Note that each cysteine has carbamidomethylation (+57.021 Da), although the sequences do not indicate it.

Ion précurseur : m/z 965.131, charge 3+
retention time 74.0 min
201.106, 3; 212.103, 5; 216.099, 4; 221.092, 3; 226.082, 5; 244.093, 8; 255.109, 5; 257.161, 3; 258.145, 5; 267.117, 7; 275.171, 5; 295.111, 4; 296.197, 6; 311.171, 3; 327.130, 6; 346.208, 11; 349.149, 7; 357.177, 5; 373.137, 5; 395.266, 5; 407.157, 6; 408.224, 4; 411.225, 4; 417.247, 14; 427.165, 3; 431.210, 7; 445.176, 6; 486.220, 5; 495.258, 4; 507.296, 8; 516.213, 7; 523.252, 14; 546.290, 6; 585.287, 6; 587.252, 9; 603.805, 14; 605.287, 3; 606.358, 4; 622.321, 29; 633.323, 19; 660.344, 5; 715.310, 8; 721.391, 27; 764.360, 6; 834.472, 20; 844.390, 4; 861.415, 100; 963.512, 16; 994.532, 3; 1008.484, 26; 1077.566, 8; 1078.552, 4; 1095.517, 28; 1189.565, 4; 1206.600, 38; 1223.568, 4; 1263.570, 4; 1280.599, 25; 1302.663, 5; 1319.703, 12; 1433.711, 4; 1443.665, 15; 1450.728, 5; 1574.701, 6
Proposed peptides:
1. DPNPVVVLENELMYGQSFPMSEAAQK, 98%
PTMs: none
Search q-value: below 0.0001
Precursor neutral mass: 2892.371 Da
Annotated peaks: y8 = 861.415 | b11 = 1206.600 | b6 = 622.321 | y10 = 1095.517 | b7 = 721.391 | y9 = 1008.484 | y12 = 1280.599 | b8 = 834.472 | y6 = 633.323 | b9 = 963.512 | y13 = 1443.665 | y4 = 417.247 | b5 = 523.252 | b12 = 1319.703 | y3 = 346.208 | internal PMSEAA = 587.252 | internal EN = 244.093 | b10 = 1077.566 | internal PNPVV = 507.296 | y8 2+ = 431.210 | internal PMSEA = 516.213 | internal YGQ = 349.149 | internal MY-CO = 267.117 | b3 = 327.130 | y14 = 1574.701 | y5 = 546.290 | internal PMSE = 445.176 | b4-NH3 = 407.157 | y7 = 764.360 | internal PVV = 296.197 | internal LEN = 357.177 | y2-NH3 = 258.145 | b12-NH3 = 1302.663 | internal PN = 212.103 | internal PVVV = 395.266 | y2 = 275.171 | internal LENE = 486.220 | b13 = 1450.728 | internal ENE = 373.137 | internal EN-H2O = 226.082 | y12-NH3 = 1263.570 | a5 = 495.258 | b13-NH3 = 1433.711 | y11 = 1223.568 | internal QS = 216.099 | b11-NH3 = 1189.565 | internal PNPVVV = 606.358 | internal MY = 295.111 | y15 2+ = 844.390 | internal PNPV = 408.224 | internal YG = 221.092 | internal NPV = 311.171 | b6-NH3 = 605.287 | y2-H2O = 257.161

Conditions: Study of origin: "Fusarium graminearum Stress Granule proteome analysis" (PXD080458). Taxonomy: Fusarium graminearum. Peptides were produced with trypsin as the protease. Spectra from Q Exactive.